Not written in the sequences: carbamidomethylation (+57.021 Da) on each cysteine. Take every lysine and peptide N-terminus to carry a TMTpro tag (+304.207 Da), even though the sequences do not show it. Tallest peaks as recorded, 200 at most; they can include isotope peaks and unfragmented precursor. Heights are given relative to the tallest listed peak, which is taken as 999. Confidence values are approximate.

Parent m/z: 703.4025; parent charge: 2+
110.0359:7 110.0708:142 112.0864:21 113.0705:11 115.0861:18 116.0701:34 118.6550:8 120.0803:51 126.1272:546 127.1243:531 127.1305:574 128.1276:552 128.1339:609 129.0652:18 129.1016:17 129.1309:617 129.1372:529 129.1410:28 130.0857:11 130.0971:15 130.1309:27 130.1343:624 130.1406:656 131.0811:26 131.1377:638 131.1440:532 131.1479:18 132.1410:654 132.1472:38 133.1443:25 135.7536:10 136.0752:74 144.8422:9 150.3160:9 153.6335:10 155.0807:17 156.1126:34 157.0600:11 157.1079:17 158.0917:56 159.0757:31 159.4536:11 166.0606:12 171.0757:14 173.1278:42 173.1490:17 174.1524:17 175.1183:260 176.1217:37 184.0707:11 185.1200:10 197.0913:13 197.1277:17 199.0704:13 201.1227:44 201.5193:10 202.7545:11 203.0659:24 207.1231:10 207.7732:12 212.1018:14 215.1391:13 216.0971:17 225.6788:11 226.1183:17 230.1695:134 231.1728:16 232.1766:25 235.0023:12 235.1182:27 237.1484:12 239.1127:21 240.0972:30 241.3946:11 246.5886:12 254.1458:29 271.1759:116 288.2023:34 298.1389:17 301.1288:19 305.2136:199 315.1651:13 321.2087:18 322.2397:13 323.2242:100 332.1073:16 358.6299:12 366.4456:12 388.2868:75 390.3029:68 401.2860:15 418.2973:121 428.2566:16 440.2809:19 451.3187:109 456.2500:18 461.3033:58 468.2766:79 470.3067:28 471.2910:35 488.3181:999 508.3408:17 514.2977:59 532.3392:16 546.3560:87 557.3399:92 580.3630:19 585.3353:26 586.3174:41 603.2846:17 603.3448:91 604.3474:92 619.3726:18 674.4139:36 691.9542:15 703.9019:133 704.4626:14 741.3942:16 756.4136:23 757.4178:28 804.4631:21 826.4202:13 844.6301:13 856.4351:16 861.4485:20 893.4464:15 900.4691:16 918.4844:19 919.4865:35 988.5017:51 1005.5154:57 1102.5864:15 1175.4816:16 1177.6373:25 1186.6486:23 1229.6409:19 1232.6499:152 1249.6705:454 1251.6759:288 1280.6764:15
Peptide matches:
* LQEENSILR (98%)
PTMs: only the fixed ones
Formula: C54[13C]7H105N15[15N]2O20
Theoretical neutral mass: 1404.7897 Da
Share of listed intensity explained: 72%
Backbone bonds with an ion: 6 of 8
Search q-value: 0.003
Measured neutral mass: 1404.790 Da
Order not fixed by the main ion series: E3-N5
Peak assignments:
488.3181,y4
130.1406,reporter ion
132.1410,reporter ion
131.1377,reporter ion
130.1343,reporter ion
129.1309,reporter ion
128.1339,reporter ion
127.1305,reporter ion
128.1276,reporter ion
126.1272,reporter ion
131.1440,reporter ion
127.1243,reporter ion
129.1372,reporter ion
175.1183,y1
305.2136,intact tag
418.2973,b1
271.1759,y2-17
546.3560,b2
390.3029,a1
1005.5154,b6
158.0917,y1-17
988.5017,y8
132.1472,reporter ion
176.1217,y1 isotope
471.2910,y4-17
288.2023,y2
470.3067,y4-18
129.1410,reporter ion
130.1309,reporter ion
585.3353,y5-17
133.1443,reporter ion
112.0864,imm R-17
918.4844,b5
131.1479,reporter ion
157.1079,y1-18
900.4691,b5-18
401.2860,y3
315.1651,internal-NSI

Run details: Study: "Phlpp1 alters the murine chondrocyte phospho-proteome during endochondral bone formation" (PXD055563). Sample source (organism): Mus musculus. Conditions of this sample: material: chondrocytes; extract: total protein (unenriched); fraction: 10. Proteins were subjected to digestion with trypsin. Recorded on Orbitrap Fusion Lumos.